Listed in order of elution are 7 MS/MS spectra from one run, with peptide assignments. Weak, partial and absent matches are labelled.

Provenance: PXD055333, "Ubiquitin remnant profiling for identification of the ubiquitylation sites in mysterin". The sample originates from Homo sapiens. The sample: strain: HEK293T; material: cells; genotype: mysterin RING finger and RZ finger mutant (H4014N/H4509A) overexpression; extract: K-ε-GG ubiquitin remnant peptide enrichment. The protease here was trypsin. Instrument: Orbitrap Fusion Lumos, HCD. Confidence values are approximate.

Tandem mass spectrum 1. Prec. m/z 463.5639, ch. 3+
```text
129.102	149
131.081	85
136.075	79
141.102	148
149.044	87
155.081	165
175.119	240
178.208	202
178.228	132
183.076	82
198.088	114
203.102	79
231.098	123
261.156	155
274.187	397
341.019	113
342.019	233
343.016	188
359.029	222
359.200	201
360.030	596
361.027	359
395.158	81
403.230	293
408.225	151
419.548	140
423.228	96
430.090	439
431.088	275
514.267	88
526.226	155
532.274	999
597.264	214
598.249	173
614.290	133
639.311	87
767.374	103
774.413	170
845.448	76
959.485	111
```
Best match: QATENAK[GG]EEVR, probability 99%
PTMs: a diglycine remnant of ubiquitin on K7
Theoretical neutral mass: 1387.6692 Da
Precursor mass error: +0.5 ppm
Cleavages seen: 7 of 10
Organism: Homo sapiens
Order taken from the database: Q1-E4
Fragment ions:
```text
129.102	149 = ?
131.081	85 = ?
136.075	79 = ?
141.102	148 = ?
149.044	87 = ?
155.081	165 = ?
175.119	240 = y1
178.208	202 = ?
178.228	132 = ?
183.076	82 = b2-NH3
198.088	114 = ?
203.102	79 = ?
231.098	123 = ?
261.156	155 = ?
274.187	397 = y2
341.019	113 = ?
342.019	233 = ?
343.016	188 = ?
359.029	222 = ?
359.200	201 = ?
360.030	596 = ?
361.027	359 = ?
395.158	81 = ?
403.230	293 = y3
408.225	151 = ?
419.548	140 = ?
423.228	96 = y6++
430.090	439 = ?
431.088	275 = ?
514.267	88 = y4-H2O
526.226	155 = b5-H2O
532.274	999 = y4
597.264	214 = b6-H2O
598.249	173 = b6-NH3
614.290	133 = ?
639.311	87 = ?
767.374	103 = ?
774.413	170 = y5
845.448	76 = y6
959.485	111 = y7
```

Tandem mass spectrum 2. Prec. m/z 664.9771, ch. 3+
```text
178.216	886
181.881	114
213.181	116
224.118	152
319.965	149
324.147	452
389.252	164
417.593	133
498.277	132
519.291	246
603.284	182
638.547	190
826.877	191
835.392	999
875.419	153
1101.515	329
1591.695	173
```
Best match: WHPDK[GG]NPENKEEAER, probability 60%; else something else, probability 40%
Fragment ions:
```text
178.216	886 = ?
181.881	114 = ?
213.181	116 = ?
224.118	152 = ?
319.965	149 = ?
324.147	452 = b2
389.252	164 = ?
417.593	133 = ?
498.277	132 = ?
519.291	246 = ?
603.284	182 = ?
638.547	190 = ?
826.877	191 = y13-NH3++
835.392	999 = y13++
875.419	153 = y7
1101.515	329 = y9
1591.695	173 = ?
```

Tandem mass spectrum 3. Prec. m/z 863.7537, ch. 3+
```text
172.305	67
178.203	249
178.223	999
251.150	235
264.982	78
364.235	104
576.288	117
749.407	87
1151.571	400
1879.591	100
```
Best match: LHISPSNMTNQNTPEYMEK[GG]IK, probability 55%; else something else, probability 45%
Fragment ions:
```text
172.305	67 = ?
178.203	249 = ?
178.223	999 = ?
251.150	235 = b2
264.982	78 = ?
364.235	104 = b3
576.288	117 = y8++
749.407	87 = b7
1151.571	400 = y8
1879.591	100 = ?
```

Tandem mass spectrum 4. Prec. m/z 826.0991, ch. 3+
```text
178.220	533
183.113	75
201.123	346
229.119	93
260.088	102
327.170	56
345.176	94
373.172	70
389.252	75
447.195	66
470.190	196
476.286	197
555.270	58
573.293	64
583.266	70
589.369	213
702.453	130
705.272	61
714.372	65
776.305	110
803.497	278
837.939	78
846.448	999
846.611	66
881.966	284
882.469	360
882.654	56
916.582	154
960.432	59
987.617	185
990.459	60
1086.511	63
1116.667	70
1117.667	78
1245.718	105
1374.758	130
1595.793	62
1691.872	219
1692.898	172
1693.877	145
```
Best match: EVSDGIIAPGYEEEALTILSK[GG]K, probability 98%
PTMs: a diglycine remnant of ubiquitin on K21
Theoretical neutral mass: 2475.2744 Da
Precursor mass error: +0.4 ppm
Cleavages seen: 14 of 21
Organism: Homo sapiens
Order taken from the database: E1-V2, S3-I7, G10-Y11, K21-K22
Fragment ions:
```text
178.220	533 = ?
183.113	75 = ?
201.123	346 = a2
229.119	93 = b2
260.088	102 = internal SDG
327.170	56 = ?
345.176	94 = ?
373.172	70 = internal SDGI
389.252	75 = y2
447.195	66 = ?
470.190	196 = b5-H2O
476.286	197 = y3
555.270	58 = ?
573.293	64 = ?
583.266	70 = b6-H2O
589.369	213 = y4
702.453	130 = y5
705.272	61 = internal PGYEEE
714.372	65 = b7
776.305	110 = ?
803.497	278 = y6
837.939	78 = y14-NH3++
846.448	999 = y14++
846.611	66 = ?
881.966	284 = y15++
882.469	360 = b9
882.654	56 = ?
916.582	154 = y7
960.432	59 = ?
987.617	185 = y8
990.459	60 = ?
1086.511	63 = ?
1116.667	70 = y9
1117.667	78 = y9 isotope
1245.718	105 = y10
1374.758	130 = y11
1595.793	62 = ?
1691.872	219 = y14
1692.898	172 = ?
1693.877	145 = ?
```

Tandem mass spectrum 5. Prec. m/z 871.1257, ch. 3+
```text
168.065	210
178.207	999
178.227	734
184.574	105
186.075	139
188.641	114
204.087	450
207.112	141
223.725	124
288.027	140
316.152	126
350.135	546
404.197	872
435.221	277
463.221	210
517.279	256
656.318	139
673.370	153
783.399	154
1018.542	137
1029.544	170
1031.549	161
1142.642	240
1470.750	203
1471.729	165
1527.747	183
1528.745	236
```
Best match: FSDLIQLVDFYQLNK[GG]GVLPC[Carbamidomethyl]K, probability 90%
PTMs: a diglycine remnant of ubiquitin on K15 and carbamidomethylation on C20
Theoretical neutral mass: 2610.3516 Da
Precursor mass error: +1.4 ppm
Cleavages seen: 9 of 20
Organism: Homo sapiens
Order taken from the database: F1-D3, Q6-D9, F10-Q12, N14-K15, G16-V17, P19-K21
Fragment ions:
```text
168.065	210 = ?
178.207	999 = ?
178.227	734 = ?
184.574	105 = ?
186.075	139 = ?
188.641	114 = ?
204.087	450 = ?
207.112	141 = a2
223.725	124 = ?
288.027	140 = ?
316.152	126 = internal SDL
350.135	546 = b3
404.197	872 = y3
435.221	277 = ?
463.221	210 = b4
517.279	256 = y4
656.318	139 = ?
673.370	153 = y6
783.399	154 = ?
1018.542	137 = y16++
1029.544	170 = y8
1031.549	161 = b9
1142.642	240 = y9
1470.750	203 = ?
1471.729	165 = ?
1527.747	183 = ?
1528.745	236 = ?
```

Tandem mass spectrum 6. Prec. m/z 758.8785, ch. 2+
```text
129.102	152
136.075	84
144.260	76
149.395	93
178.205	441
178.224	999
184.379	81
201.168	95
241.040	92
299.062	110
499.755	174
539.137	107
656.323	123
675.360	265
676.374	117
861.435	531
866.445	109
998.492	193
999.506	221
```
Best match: [Gln->pyro-Glu]-QFLFHWTVNWR, probability 90%
PTMs: cyclisation to pyroglutamate on the N-terminus
Theoretical neutral mass: 1515.7412 Da
Precursor mass error: +0.9 ppm
Cleavages seen: 3 of 10
Organism: Homo sapiens
Order taken from the database: Q1-F4, T7-R11
Fragment ions:
```text
129.102	152 = ?
136.075	84 = ?
144.260	76 = ?
149.395	93 = ?
178.205	441 = ?
178.224	999 = ?
184.379	81 = ?
201.168	95 = ?
241.040	92 = ?
299.062	110 = ?
499.755	174 = y7++
539.137	107 = ?
656.323	123 = b5
675.360	265 = y5
676.374	117 = ?
861.435	531 = y6
866.445	109 = ?
998.492	193 = y7
999.506	221 = ?
```

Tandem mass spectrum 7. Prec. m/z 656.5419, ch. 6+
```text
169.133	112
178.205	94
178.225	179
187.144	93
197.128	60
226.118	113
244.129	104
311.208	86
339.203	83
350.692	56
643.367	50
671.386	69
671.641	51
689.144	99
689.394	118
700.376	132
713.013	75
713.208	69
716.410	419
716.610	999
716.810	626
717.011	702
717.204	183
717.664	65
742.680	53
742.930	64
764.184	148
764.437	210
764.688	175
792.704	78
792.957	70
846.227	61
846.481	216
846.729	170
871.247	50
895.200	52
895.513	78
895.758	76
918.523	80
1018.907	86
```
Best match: AATIPVSQISTIAGSKLKEIFDKIHSLLSGKPVQSGGR, probability 60%; else something else, probability 40%
Fragment ions:
```text
169.133	112 = ?
178.205	94 = ?
178.225	179 = ?
187.144	93 = ?
197.128	60 = ?
226.118	113 = b3-H2O
244.129	104 = b3
311.208	86 = ?
339.203	83 = b4-H2O
350.692	56 = y7++
643.367	50 = y13++
671.386	69 = ?
671.641	51 = ?
689.144	99 = ?
689.394	118 = ?
700.376	132 = y7
713.013	75 = ?
713.208	69 = ?
716.410	419 = ?
716.610	999 = ?
716.810	626 = ?
717.011	702 = ?
717.204	183 = ?
717.664	65 = ?
742.680	53 = ?
742.930	64 = ?
764.184	148 = ?
764.437	210 = ?
764.688	175 = ?
792.704	78 = ?
792.957	70 = ?
846.227	61 = ?
846.481	216 = ?
846.729	170 = ?
871.247	50 = ?
895.200	52 = ?
895.513	78 = ?
895.758	76 = ?
918.523	80 = ?
1018.907	86 = ?
```